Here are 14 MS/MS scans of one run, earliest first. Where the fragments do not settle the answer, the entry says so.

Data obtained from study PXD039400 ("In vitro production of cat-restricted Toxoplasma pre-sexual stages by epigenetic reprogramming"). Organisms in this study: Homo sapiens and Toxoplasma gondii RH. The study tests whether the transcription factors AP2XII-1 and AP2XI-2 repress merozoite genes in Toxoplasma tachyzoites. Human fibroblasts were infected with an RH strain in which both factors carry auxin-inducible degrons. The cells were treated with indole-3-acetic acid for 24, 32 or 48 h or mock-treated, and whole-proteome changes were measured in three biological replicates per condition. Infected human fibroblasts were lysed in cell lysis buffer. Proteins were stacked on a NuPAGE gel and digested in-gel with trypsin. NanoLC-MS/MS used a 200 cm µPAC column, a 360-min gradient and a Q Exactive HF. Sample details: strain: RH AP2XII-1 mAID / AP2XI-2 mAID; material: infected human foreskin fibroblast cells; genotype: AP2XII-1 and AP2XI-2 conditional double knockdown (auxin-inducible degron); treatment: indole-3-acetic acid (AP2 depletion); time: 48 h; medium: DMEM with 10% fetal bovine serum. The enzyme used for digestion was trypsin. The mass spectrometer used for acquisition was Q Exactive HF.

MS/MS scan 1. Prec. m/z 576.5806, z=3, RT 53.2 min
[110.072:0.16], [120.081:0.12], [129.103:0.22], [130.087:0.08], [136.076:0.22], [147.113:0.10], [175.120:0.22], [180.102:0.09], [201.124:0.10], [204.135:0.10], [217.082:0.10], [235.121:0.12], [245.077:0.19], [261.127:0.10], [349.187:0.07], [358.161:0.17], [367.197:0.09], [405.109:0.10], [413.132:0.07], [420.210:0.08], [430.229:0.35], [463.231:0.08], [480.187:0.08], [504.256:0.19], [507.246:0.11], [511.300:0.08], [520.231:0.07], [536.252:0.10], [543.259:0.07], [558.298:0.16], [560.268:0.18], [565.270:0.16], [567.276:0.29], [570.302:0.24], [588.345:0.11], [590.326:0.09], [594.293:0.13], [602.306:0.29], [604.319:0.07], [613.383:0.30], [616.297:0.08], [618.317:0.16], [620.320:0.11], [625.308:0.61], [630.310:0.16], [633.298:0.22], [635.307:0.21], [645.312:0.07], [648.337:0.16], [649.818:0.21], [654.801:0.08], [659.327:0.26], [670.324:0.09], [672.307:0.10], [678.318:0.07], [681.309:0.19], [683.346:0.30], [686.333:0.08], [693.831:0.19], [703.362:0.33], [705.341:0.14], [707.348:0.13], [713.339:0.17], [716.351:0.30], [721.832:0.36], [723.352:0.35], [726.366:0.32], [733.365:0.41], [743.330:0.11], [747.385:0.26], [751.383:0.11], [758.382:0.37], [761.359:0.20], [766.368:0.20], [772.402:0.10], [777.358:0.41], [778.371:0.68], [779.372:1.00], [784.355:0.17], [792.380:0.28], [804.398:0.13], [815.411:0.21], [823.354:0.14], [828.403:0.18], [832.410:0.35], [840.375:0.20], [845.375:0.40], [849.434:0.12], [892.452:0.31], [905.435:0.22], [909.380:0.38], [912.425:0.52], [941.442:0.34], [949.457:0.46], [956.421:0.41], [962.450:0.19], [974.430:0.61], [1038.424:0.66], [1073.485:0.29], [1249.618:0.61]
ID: no confident match

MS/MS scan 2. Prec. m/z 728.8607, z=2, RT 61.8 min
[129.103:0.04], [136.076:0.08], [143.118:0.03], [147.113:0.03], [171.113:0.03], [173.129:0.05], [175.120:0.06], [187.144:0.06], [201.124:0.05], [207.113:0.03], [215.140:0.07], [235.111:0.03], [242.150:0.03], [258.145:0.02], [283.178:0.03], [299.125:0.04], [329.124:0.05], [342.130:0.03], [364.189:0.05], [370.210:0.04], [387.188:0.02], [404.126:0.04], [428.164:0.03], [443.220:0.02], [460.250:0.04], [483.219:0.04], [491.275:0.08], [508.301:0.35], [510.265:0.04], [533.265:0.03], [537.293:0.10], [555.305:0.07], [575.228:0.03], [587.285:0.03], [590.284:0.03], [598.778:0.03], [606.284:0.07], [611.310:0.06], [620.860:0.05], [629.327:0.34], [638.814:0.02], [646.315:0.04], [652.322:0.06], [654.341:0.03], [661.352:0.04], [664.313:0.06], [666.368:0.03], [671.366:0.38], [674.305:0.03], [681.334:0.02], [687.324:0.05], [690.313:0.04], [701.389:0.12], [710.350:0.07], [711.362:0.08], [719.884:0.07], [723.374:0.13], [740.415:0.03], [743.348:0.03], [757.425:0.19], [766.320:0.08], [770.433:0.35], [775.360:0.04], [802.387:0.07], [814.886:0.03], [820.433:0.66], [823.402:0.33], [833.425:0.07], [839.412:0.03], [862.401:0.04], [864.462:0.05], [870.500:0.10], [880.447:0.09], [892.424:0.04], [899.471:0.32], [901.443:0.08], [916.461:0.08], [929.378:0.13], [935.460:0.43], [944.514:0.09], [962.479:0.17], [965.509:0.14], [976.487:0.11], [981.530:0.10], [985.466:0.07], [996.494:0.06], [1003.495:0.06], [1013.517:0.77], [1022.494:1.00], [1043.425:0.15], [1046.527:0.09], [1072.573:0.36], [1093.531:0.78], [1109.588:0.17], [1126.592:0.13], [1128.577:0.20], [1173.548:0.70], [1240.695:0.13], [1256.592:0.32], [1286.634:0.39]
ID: no reliable match
Some peaks fit a peptide that may have been co-isolated: AVLC[Carbamidomethyl]NEVYPHVR, charge 2, m/z 728.88; its peaks: b2 171.113; y1 175.120; y4 508.301; y5 671.366; y6 770.433; y7 899.471; y8 1013.517; y9 1173.548; y10 1286.634

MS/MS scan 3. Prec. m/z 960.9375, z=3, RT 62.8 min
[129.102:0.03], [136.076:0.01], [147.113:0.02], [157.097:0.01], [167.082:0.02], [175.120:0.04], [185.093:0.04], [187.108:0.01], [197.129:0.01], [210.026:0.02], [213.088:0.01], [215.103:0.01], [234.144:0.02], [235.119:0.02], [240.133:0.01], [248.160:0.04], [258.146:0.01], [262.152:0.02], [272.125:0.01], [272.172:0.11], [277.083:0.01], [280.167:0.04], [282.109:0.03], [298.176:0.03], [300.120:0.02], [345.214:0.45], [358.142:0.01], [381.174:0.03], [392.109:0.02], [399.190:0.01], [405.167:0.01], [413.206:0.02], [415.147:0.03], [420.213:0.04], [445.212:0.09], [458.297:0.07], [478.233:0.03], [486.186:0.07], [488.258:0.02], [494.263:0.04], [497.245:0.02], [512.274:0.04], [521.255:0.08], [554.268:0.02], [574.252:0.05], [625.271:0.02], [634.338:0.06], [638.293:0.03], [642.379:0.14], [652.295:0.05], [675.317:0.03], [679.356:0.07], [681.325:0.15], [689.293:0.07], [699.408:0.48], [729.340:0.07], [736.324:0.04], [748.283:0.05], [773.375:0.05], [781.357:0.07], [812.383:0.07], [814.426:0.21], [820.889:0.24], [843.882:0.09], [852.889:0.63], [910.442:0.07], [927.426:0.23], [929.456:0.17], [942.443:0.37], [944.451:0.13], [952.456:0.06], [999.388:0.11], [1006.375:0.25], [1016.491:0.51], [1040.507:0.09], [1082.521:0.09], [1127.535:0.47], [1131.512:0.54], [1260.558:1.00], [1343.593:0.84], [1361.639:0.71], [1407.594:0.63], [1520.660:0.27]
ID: no confident match
Some peaks fit a peptide that may have been co-isolated: VDPSLM[Oxidation]EDSDDGPSLPTK, charge 2, m/z 959.93; its peaks: y1 147.113; b2 215.103; y2 248.160; y3 345.214; b4 399.190; y4 458.297; b5 512.274; y6 642.379; y7 699.408; y8 814.426; y9 929.456; y10 1016.491; y11 1131.512; y12 1260.558; y13 1407.594

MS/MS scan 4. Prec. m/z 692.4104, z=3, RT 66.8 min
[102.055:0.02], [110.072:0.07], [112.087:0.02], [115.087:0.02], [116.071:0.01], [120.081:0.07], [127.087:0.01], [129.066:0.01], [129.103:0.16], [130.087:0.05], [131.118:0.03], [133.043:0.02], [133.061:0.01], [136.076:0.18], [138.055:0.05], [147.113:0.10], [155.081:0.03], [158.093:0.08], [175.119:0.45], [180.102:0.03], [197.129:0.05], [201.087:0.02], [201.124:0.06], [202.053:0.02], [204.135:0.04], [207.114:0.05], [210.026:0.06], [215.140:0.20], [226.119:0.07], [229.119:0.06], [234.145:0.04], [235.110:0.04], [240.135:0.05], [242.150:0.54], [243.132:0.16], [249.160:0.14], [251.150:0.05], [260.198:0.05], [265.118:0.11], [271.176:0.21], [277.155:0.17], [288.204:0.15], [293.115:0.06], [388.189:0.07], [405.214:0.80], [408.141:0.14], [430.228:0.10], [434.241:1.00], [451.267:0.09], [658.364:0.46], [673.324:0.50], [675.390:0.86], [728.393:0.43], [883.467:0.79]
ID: no peptide assigned

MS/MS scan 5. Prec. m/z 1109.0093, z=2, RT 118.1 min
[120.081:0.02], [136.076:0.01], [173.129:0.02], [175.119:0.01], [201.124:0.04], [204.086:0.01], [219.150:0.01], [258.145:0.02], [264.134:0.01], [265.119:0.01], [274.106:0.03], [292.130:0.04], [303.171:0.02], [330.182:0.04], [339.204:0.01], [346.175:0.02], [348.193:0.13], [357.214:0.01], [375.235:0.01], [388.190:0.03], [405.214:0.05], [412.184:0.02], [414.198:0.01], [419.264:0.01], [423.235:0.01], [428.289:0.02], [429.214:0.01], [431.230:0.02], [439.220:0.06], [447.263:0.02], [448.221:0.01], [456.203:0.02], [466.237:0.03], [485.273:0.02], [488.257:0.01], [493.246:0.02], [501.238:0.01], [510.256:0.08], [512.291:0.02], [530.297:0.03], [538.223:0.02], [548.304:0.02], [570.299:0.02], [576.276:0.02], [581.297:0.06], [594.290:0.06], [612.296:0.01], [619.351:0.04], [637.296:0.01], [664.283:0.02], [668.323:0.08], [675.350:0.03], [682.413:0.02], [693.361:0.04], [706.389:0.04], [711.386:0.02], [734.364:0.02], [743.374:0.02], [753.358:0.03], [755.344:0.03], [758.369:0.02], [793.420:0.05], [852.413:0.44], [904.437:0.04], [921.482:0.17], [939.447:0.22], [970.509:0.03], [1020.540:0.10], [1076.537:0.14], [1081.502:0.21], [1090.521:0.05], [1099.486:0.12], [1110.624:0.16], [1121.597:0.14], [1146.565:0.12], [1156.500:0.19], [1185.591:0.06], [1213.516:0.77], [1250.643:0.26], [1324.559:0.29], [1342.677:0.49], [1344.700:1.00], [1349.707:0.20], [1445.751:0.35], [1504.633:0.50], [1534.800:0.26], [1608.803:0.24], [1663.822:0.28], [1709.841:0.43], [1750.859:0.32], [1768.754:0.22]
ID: no reliable match

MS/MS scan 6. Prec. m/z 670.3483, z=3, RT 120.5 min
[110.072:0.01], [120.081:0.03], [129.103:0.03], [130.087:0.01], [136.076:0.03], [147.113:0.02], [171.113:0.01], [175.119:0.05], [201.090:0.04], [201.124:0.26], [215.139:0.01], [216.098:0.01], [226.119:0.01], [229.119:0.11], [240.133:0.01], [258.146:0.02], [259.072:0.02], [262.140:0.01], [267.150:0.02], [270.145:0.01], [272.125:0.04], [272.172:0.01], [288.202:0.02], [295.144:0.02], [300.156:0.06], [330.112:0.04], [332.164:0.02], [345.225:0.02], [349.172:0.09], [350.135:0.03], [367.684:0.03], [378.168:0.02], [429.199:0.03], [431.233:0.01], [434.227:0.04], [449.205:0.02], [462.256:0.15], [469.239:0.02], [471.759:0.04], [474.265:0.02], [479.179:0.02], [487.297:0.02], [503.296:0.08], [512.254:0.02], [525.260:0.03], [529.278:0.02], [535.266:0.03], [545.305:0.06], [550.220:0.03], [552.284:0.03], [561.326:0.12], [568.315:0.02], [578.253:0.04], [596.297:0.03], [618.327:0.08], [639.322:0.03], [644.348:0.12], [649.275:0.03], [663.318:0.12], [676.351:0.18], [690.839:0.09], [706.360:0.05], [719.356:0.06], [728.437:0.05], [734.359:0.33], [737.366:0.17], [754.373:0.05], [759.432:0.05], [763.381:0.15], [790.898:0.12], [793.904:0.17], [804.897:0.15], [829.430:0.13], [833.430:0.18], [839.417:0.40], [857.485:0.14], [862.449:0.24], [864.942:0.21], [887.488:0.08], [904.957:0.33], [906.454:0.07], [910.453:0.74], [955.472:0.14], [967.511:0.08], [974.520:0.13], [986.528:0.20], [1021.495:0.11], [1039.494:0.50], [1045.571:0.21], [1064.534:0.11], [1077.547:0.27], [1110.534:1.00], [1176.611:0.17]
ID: HQPTAQAVVSQVDTLTGEK
ID confidence: strong, 95%
Mods: none
Peak labels: immonium H 110.072; y1-18 129.103; y1-17 130.087; y1 147.113; y2-18 258.146; b6^2 332.164; b7^2 367.684; y4 434.227; b5 535.266; b6 663.318; a7 706.360; b7 734.359; y7 763.381; b8 833.430; y8 862.449; y10 1077.547; y11 1176.611

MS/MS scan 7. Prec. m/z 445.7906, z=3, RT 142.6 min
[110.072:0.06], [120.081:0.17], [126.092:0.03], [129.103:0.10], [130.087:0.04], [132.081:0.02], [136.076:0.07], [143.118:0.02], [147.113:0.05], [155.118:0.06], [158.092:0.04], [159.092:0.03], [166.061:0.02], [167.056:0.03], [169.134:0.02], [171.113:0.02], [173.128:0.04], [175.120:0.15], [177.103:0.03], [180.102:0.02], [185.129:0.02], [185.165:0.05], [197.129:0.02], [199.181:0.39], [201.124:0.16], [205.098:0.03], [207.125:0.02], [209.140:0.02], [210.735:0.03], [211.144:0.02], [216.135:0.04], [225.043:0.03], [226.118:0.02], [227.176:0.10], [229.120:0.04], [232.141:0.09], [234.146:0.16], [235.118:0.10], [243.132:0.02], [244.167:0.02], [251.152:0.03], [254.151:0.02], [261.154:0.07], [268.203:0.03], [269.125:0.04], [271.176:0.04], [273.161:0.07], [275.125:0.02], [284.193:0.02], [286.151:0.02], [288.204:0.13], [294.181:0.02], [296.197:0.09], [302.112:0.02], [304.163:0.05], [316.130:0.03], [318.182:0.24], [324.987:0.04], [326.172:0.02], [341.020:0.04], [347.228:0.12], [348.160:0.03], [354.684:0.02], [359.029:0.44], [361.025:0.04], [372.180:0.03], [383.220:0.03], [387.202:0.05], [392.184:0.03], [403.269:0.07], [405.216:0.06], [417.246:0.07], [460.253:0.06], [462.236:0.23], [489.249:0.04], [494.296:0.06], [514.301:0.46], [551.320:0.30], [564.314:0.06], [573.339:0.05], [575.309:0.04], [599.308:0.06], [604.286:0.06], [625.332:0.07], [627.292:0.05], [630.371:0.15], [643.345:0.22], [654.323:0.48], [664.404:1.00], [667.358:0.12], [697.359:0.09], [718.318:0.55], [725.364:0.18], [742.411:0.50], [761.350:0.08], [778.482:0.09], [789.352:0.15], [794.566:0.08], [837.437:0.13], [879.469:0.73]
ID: unidentified

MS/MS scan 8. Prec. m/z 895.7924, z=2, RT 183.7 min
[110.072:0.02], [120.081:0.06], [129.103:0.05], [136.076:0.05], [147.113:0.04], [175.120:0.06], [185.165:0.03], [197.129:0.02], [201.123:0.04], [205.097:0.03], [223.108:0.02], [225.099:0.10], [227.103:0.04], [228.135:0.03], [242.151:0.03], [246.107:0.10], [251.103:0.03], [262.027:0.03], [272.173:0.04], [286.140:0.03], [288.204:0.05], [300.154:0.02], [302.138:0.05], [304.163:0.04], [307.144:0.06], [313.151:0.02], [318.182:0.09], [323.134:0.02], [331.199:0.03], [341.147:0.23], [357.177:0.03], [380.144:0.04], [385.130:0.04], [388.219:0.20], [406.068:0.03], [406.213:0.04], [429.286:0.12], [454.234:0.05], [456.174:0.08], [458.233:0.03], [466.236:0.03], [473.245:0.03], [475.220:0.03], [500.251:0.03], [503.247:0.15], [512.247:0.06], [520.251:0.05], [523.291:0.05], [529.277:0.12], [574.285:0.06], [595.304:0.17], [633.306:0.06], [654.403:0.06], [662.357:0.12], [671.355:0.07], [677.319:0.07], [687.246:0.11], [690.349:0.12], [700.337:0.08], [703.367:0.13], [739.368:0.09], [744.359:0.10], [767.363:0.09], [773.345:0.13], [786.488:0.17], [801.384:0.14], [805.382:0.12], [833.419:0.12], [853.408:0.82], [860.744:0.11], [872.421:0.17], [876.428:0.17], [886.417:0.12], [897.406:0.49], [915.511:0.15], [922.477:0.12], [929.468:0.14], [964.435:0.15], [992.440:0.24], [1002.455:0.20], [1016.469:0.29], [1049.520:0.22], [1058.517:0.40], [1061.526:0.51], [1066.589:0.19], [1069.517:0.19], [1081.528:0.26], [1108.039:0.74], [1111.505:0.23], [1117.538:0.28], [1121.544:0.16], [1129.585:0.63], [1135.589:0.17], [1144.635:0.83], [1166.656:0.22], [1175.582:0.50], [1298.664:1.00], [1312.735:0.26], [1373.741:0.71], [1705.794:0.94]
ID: no reliable match

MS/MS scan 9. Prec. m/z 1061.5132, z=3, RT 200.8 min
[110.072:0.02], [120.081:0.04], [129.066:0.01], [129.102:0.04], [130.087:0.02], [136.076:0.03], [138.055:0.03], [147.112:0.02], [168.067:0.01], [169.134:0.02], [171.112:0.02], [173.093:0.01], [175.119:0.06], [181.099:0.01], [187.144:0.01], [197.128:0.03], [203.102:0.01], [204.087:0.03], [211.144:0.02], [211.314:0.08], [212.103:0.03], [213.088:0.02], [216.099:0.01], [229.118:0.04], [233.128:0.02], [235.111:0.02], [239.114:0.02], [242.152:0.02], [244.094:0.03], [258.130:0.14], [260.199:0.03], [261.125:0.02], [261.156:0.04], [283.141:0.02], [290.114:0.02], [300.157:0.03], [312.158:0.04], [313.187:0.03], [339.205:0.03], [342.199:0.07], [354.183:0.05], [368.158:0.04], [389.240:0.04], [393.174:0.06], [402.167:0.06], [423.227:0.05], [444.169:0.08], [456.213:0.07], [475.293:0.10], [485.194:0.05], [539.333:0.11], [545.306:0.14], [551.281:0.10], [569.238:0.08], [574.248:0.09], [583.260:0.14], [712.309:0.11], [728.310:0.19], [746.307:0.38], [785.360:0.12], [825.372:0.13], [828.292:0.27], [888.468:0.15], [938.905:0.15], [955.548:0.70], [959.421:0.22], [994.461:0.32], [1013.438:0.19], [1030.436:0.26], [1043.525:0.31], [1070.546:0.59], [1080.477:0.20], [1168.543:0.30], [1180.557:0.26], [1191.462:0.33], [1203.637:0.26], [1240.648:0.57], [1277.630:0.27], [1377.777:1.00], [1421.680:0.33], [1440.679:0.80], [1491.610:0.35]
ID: unknown

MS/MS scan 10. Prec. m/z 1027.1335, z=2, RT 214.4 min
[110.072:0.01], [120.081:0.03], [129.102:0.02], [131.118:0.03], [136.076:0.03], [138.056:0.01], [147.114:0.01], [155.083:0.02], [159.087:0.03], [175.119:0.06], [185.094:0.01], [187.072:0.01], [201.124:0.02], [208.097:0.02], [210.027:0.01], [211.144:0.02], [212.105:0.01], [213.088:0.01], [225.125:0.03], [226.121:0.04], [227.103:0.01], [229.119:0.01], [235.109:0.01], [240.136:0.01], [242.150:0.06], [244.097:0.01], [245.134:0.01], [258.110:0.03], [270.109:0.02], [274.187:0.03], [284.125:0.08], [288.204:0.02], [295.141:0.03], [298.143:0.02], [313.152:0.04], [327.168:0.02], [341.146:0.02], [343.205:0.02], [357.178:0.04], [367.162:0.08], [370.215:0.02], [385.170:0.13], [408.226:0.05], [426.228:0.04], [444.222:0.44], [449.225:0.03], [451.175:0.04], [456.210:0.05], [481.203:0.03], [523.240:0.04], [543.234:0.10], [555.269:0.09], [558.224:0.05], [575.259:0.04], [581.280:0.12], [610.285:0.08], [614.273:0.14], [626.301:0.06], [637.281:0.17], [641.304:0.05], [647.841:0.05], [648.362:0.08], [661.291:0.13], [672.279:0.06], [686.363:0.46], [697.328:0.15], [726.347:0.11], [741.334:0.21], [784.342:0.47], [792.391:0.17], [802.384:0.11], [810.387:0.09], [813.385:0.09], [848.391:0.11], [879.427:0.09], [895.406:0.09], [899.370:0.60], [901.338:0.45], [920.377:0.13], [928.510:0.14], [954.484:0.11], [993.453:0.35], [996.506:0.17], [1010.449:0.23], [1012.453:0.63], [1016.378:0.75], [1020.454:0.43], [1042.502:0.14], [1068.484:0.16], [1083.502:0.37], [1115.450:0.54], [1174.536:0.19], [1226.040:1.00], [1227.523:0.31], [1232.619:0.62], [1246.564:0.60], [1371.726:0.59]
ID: no peptide assigned

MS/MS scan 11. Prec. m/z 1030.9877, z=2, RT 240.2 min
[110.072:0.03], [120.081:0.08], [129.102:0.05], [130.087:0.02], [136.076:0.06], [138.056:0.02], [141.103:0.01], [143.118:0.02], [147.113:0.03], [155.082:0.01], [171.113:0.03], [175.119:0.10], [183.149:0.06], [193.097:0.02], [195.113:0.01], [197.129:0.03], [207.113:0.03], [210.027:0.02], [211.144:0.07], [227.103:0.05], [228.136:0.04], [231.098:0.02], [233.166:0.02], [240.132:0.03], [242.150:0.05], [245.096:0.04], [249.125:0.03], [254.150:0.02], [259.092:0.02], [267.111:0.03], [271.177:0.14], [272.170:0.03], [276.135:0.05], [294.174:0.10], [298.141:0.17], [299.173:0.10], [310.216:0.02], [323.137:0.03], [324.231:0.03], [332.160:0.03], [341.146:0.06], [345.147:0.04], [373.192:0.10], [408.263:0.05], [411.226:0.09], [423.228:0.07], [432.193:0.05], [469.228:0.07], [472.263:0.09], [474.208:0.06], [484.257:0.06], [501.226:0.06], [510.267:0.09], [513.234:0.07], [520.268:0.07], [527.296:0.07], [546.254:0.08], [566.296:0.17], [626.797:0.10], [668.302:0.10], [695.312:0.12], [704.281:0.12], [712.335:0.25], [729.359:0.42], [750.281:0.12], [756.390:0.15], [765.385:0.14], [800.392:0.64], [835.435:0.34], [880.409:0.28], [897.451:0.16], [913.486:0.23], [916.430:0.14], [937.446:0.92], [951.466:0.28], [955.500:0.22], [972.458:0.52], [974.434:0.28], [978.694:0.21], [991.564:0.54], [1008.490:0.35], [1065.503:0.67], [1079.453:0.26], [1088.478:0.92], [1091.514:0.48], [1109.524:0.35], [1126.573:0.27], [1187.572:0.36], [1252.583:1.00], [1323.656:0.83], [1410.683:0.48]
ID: no reliable match

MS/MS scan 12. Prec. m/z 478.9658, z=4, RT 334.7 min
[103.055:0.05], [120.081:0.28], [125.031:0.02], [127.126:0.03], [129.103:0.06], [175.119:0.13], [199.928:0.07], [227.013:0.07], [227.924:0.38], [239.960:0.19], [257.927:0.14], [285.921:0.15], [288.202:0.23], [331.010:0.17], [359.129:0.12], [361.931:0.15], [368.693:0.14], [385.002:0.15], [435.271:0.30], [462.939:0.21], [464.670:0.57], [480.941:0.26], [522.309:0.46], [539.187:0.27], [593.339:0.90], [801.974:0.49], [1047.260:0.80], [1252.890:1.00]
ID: none found

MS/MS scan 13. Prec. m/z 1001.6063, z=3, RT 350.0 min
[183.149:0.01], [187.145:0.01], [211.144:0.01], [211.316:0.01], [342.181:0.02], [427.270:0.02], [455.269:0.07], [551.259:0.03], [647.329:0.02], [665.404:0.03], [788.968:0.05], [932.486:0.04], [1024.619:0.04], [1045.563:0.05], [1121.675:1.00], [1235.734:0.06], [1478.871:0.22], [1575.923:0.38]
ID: no confident match

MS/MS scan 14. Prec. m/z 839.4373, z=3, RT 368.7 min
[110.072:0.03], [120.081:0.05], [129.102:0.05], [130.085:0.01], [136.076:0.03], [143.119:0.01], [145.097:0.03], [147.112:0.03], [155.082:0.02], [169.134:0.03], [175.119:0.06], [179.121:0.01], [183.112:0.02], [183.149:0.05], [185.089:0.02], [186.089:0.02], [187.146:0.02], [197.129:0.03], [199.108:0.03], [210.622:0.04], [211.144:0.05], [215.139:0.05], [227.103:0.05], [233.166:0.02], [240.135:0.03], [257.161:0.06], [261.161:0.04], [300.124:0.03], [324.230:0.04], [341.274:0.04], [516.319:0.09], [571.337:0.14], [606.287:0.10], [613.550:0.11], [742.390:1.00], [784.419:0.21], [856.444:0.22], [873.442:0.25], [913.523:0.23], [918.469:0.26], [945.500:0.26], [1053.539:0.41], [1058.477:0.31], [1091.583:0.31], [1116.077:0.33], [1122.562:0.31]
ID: no reliable match